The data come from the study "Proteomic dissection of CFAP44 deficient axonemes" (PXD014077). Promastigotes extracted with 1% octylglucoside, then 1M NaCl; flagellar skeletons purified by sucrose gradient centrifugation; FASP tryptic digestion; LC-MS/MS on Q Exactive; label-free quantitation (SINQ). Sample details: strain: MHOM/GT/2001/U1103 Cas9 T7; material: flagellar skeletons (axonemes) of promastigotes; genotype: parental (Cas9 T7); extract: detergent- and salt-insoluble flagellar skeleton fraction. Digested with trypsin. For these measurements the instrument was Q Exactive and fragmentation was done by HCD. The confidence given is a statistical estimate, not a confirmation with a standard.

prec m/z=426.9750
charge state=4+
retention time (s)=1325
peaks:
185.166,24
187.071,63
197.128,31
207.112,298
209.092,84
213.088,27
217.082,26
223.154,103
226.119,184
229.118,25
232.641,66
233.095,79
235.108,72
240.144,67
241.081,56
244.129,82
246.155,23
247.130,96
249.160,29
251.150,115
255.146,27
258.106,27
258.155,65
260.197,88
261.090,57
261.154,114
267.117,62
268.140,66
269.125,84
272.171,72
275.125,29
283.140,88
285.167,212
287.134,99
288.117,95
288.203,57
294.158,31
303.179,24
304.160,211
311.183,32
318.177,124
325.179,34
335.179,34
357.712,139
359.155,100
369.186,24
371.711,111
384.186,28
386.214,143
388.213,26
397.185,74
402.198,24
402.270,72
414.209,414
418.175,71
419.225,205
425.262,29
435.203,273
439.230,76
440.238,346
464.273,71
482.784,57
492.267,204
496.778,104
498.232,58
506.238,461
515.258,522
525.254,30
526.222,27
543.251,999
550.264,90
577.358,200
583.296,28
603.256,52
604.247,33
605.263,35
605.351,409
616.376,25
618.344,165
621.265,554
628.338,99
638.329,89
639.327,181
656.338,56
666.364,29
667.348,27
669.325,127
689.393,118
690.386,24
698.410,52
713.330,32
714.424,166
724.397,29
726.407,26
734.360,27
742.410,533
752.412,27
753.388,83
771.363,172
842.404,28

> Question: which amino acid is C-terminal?
Lysine, symbol K.

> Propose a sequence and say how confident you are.
- RTPHLHHLYMTGNK (confident, 99%)

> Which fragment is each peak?
240.14 → b2-H2O+
244.13 → y2-NH3+
258.16 → b2+
261.15 → y2+
303.18 → b5++
318.18 → y3+
371.71 → b6++
402.20 → y4-NH3+
419.23 → y4+
440.24 → b7++
464.27 → a4+
492.27 → b4+
496.78 → b8++
550.26 → y5+
577.36 → a5+
605.35 → b5+
713.33 → y6+
724.40 → b6-H2O+
742.41 → b6+

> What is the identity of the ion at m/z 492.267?
You are looking at b4+ at m/z 492.267, which corresponds to the first 4 residues (RTPH), charge 1+.

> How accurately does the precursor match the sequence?
Calculated m/z: 426.9742; error: +1.8 ppm.

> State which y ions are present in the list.
y2, y3, y4, y5 and y6.

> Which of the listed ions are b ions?
b2, b4, b5, b6, b7 and b8.